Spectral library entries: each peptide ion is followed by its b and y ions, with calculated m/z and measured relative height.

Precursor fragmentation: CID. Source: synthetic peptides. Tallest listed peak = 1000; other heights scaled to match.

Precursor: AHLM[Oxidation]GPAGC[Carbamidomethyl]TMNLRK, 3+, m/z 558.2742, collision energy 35
	ion at 209.103, 167 [b2]
	ion at 235.115, 2 [b4++]
	ion at 263.626, 1 [b5++]
	ion at 265.674, 4 [y4++]
	ion at 303.214, 11 [y2]
	ion at 312.152, 7 [b6++]
	ion at 322.187, 97 [b3]
	ion at 331.194, 14 [y5++]
	ion at 347.671, 12 [b7++]
	ion at 376.181, 16 [b8++]
	ion at 381.718, 15 [y6++]
	ion at 416.298, 14 [y3]
	ion at 456.197, 16 [b9++]
	ion at 461.733, 30 [y7++]
	ion at 469.223, 38 [b4]
	ion at 490.244, 38 [y8++]
	ion at 506.721, 25 [b10++]
	ion at 525.763, 119 [y9++]
	ion at 526.244, 73 [b5]
	ion at 530.341, 92 [y4]
	ion at 572.241, 8 [b11++]
	ion at 574.289, 37 [y10++]
	ion at 602.800, 214 [y11++]
	ion at 623.297, 7 [b6]
	ion at 629.262, 6 [b12++]
	ion at 661.381, 44 [y5]
	ion at 676.318, 302 [y12++]
	ion at 685.804, 6 [b13++]
	ion at 694.334, 30 [b7]
	ion at 732.860, 1000 [y13++]
	ion at 751.356, 34 [b8]
	ion at 762.429, 46 [y6]
	ion at 763.855, 45 [b14++]
	ion at 801.389, 8 [y14++]
	ion at 911.386, 14 [b9]
	ion at 922.460, 14 [y7]
	ion at 979.481, 13 [y8]
	ion at 1012.434, 6 [b10]
	ion at 1050.518, 4 [y9]
	ion at 1143.474, 1 [b11]
	ion at 1147.571, 1 [y10]
	ion at 1204.593, 5 [y11]
	ion at 1257.517, 1 [b12]

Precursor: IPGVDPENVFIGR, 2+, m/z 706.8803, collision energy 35
	ion at 211.144, 5 [b2]
	ion at 232.140, 13 [y2]
	ion at 268.166, 14 [b3]
	ion at 345.224, 16 [y3]
	ion at 367.234, 37 [b4]
	ion at 466.253, 29 [y8++]
	ion at 482.261, 283 [b5]
	ion at 492.293, 54 [y4]
	ion at 523.767, 9 [y9++]
	ion at 579.314, 3 [b6]
	ion at 591.361, 16 [y5]
	ion at 601.812, 5 [y11++]
	ion at 650.338, 1000 [y12++]
	ion at 822.399, 9 [b8]
	ion at 834.447, 12 [y7]
	ion at 921.468, 16 [b9]
	ion at 931.500, 763 [y8]
	ion at 1046.526, 242 [y9]
	ion at 1068.536, 16 [b10]
	ion at 1145.595, 17 [y10]
	ion at 1181.620, 17 [b11]
	ion at 1202.616, 98 [y11]
	ion at 1238.642, 5 [b12]
	ion at 1299.669, 12 [y12]

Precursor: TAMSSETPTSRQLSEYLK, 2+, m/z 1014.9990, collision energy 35
	ion at 304.133, 19 [b3]
	ion at 391.165, 20 [b4]
	ion at 423.260, 118 [y3]
	ion at 478.197, 25 [b5]
	ion at 552.303, 97 [y4]
	ion at 575.264, 65 [b11++]
	ion at 607.239, 67 [b6]
	ion at 639.293, 199 [b12++]
	ion at 639.335, 199 [y5]
	ion at 661.359, 63 [y11++]
	ion at 708.287, 76 [b7]
	ion at 711.883, 218 [y12++]
	ion at 739.351, 70 [b14++]
	ion at 752.419, 148 [y6]
	ion at 776.404, 145 [y13++]
	ion at 803.872, 74 [b15++]
	ion at 805.340, 49 [b8]
	ion at 819.920, 179 [y14++]
	ion at 863.436, 223 [y15++]
	ion at 880.477, 83 [y7]
	ion at 906.387, 84 [b9]
	ion at 928.957, 167 [y16++]
	ion at 941.946, 85 [b17++]
	ion at 964.475, 77 [y17++]
	ion at 993.419, 1000 [b10]
	ion at 1036.579, 83 [y8]
	ion at 1123.611, 71 [y9]
	ion at 1149.521, 109 [b11]
	ion at 1224.658, 40 [y10]
	ion at 1277.579, 139 [b12]
	ion at 1321.711, 760 [y11]
	ion at 1390.663, 367 [b13]
	ion at 1422.759, 256 [y12]
	ion at 1477.695, 83 [b14]
	ion at 1606.738, 413 [b15]
	ion at 1638.833, 53 [y14]
	ion at 1725.865, 77 [y15]
	ion at 1769.801, 168 [b16]
	ion at 1856.906, 17 [y16]
	ion at 1882.885, 169 [b17]

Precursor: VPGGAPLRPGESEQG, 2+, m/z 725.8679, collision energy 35
	ion at 204.098, 1 [y2]
	ion at 254.150, 5 [b3]
	ion at 311.171, 14 [b4]
	ion at 333.140, 2 [y3]
	ion at 382.208, 117 [b5]
	ion at 420.173, 17 [y4]
	ion at 423.253, 1 [b9++]
	ion at 451.764, 2 [b10++]
	ion at 479.261, 3 [b6]
	ion at 516.285, 8 [b11++]
	ion at 535.267, 43 [y10++]
	ion at 549.215, 2 [y5]
	ion at 559.801, 3 [b12++]
	ion at 570.786, 11 [y11++]
	ion at 592.345, 47 [b7]
	ion at 599.297, 8 [y12++]
	ion at 606.237, 5 [y6]
	ion at 624.323, 74 [b13++]
	ion at 627.807, 34 [y13++]
	ion at 676.334, 1000 [y14++]
	ion at 688.352, 320 [b14++]
	ion at 703.289, 263 [y7]
	ion at 748.446, 209 [b8]
	ion at 845.499, 3 [b9]
	ion at 859.390, 96 [y8]
	ion at 902.521, 8 [b10]
	ion at 972.474, 16 [y9]
	ion at 1031.563, 73 [b11]
	ion at 1069.527, 538 [y10]
	ion at 1118.595, 17 [b12]
	ion at 1140.564, 27 [y11]
	ion at 1197.586, 22 [y12]
	ion at 1247.638, 62 [b13]
	ion at 1254.607, 106 [y13]
	ion at 1351.660, 9 [y14]

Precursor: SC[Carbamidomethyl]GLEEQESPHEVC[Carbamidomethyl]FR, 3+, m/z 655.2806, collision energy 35
	ion at 248.070, 450 [b2]
	ion at 291.147, 1 [y4++]
	ion at 305.091, 373 [b3]
	ion at 322.187, 17 [y2]
	ion at 418.175, 250 [b4]
	ion at 424.198, 527 [y6++]
	ion at 472.724, 216 [y7++]
	ion at 482.218, 129 [y3]
	ion at 516.240, 451 [y8++]
	ion at 547.218, 173 [b5]
	ion at 581.286, 424 [y4]
	ion at 644.791, 277 [y10++]
	ion at 676.261, 70 [b6]
	ion at 692.278, 56 [b12++]
	ion at 710.329, 294 [y5]
	ion at 741.812, 22 [b13++]
	ion at 804.319, 61 [b7]
	ion at 821.827, 40 [b14++]
	ion at 830.375, 1000 [y13++]
	ion at 847.388, 46 [y6]
	ion at 895.361, 15 [b15++]
	ion at 933.362, 203 [b8]
	ion at 938.901, 24 [y15++]
	ion at 944.441, 211 [y7]
	ion at 1020.394, 56 [b9]
	ion at 1031.473, 128 [y8]
	ion at 1117.447, 4 [b10]
	ion at 1160.515, 46 [y9]
	ion at 1288.574, 8 [y10]

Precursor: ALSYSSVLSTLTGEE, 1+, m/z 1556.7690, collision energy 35
	ion at 435.172, 9 [y4]
	ion at 435.224, 9 [b4]
	ion at 522.256, 17 [b5]
	ion at 548.256, 34 [y5]
	ion at 609.288, 14 [b6]
	ion at 649.304, 48 [y6]
	ion at 708.356, 131 [b7]
	ion at 736.336, 136 [y7]
	ion at 821.440, 318 [b8]
	ion at 849.420, 542 [y8]
	ion at 908.472, 143 [b9]
	ion at 948.488, 79 [y9]
	ion at 1009.520, 131 [b10]
	ion at 1035.520, 122 [y10]
	ion at 1122.552, 252 [y11]
	ion at 1122.604, 252 [b11]
	ion at 1223.652, 552 [b12]
	ion at 1280.673, 179 [b13]
	ion at 1285.616, 85 [y12]
	ion at 1372.648, 154 [y13]
	ion at 1409.716, 1000 [b14]
	ion at 1485.732, 16 [y14]

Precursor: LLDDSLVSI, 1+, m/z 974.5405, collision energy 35
	ion at 318.202, 12 [y3]
	ion at 342.202, 25 [b3]
	ion at 431.286, 44 [y4]
	ion at 457.229, 127 [b4]
	ion at 518.318, 11 [y5]
	ion at 544.261, 124 [b5]
	ion at 633.345, 10 [y6]
	ion at 657.345, 348 [b6]
	ion at 748.372, 14 [y7]
	ion at 756.414, 1000 [b7]
	ion at 843.446, 312 [b8]
	ion at 861.456, 13 [y8]

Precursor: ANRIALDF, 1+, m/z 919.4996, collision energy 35
	ion at 281.113, 2 [y2]
	ion at 342.188, 34 [b3]
	ion at 394.197, 3 [y3]
	ion at 455.272, 18 [b4]
	ion at 465.234, 11 [y4]
	ion at 526.310, 17 [b5]
	ion at 578.318, 4 [y5]
	ion at 639.394, 60 [b6]
	ion at 734.420, 18 [y6]
	ion at 754.421, 1000 [b7]
	ion at 848.462, 3 [y7]

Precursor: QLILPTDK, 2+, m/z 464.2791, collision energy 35
	ion at 147.113, 37 [y1]
	ion at 230.624, 2 [y4++]
	ion at 242.150, 236 [b2]
	ion at 262.140, 259 [y2]
	ion at 287.166, 5 [y5++]
	ion at 343.708, 132 [y6++]
	ion at 355.234, 265 [b3]
	ion at 363.187, 105 [y3]
	ion at 400.250, 25 [y7++]
	ion at 460.240, 333 [y4]
	ion at 573.324, 1000 [y5]
	ion at 666.419, 2 [b6]
	ion at 686.408, 610 [y6]
	ion at 781.445, 14 [b7]
	ion at 799.492, 7 [y7]

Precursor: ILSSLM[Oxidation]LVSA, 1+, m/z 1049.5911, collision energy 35
	ion at 389.239, 1 [y4]
	ion at 401.239, 2 [b4]
	ion at 514.324, 20 [b5]
	ion at 536.275, 29 [y5]
	ion at 649.359, 11 [y6]
	ion at 661.359, 84 [b6]
	ion at 736.391, 9 [y7]
	ion at 774.443, 184 [b7]
	ion at 823.423, 47 [y8]
	ion at 873.511, 1000 [b8]
	ion at 936.507, 6 [y9]
	ion at 960.543, 219 [b9]